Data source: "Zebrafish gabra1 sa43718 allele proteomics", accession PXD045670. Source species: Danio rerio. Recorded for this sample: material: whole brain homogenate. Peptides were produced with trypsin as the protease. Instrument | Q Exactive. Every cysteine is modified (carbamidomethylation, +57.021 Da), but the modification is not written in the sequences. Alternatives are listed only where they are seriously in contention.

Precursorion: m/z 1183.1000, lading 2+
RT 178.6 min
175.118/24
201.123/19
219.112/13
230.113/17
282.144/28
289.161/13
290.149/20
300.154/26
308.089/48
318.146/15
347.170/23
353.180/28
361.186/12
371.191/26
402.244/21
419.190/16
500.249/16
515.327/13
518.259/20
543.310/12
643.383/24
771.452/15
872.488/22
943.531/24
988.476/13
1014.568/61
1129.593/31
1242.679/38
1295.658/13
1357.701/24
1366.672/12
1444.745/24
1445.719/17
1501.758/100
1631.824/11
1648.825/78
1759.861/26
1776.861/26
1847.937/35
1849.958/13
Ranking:
1) EVAAFAQFGSDLDAATQQLLNR (confidence 0.90)
PTMs: none
Elemental formula: C103H161N29O35
Precursor mass error: +6.1 ppm
Explained intensity: 83%
Protein match: ATP synthase subunit alpha (atp5fa1, Q08BA1)
Location: 441-462
Fragment annotation:
1501.758	y14
1648.825	y15
1014.568	y9
1242.679	y11
1847.937	y17
1129.593	y10
282.144	b3-H2O
353.180	b4-H2O
371.191	b4
1759.861	y16-NH3
1776.861	y16
300.154	b3
1357.701	y12
175.118	y1
943.531	y8
1444.745	y13
643.383	y5
347.170	int(FAQ)
872.488	y7
402.244	y3
290.149	int(AAF)
518.259	b5
201.123	a2
230.113	int(TQ)
500.249	b5-H2O
771.452	y6
219.112	int(AF)
515.327	y4
289.161	y2
361.186	int(AAFA)